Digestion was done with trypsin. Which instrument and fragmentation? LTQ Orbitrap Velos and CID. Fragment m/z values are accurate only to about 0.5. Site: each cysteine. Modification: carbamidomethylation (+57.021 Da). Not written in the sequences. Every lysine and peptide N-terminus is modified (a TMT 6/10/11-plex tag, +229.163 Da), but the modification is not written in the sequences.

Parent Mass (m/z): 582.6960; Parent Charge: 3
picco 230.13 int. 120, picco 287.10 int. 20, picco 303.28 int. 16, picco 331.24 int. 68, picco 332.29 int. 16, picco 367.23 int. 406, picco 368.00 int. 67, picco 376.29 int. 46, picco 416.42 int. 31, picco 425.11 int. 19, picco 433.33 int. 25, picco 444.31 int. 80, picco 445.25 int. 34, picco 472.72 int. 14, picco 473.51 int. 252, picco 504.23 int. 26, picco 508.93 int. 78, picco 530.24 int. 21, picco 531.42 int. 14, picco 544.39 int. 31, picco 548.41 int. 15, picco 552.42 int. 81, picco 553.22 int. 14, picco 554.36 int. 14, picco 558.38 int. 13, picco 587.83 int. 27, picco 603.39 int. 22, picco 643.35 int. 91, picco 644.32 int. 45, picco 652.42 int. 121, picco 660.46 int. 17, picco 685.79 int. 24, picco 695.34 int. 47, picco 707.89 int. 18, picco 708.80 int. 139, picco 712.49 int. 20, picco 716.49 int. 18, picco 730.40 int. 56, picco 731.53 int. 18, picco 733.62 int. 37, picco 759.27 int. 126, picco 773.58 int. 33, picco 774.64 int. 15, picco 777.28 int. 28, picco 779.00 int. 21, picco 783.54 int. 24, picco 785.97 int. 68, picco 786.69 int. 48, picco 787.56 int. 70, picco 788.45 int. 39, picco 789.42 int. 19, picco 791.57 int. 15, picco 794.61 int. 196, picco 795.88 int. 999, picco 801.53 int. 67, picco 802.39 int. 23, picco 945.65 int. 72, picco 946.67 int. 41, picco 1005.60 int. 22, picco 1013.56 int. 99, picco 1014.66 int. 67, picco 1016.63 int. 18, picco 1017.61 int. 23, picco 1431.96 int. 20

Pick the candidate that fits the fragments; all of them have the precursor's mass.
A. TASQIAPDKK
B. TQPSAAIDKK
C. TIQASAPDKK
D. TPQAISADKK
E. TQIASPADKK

Which one? C, TIQASAPDKK.

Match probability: 99%
Peak assignments: y1 (376.29), y2 (733.62), y2²⁺ (367.23), y4 (945.65), y4²⁺ (473.51), y5 (1016.63), y5²⁺ (508.93), y6²⁺ (552.42), y7²⁺ (587.83), y9²⁺ (708.80), b1 (331.24), b2 (444.31), b4 (643.35), b5 (730.40), b6 (801.53), b8 (1013.56), b6-H2O (783.54), a3 (544.39), b4 13C (644.32), b5 13C (731.53), b6 13C (802.39), y4 13C (946.67), b8 13C (1014.66)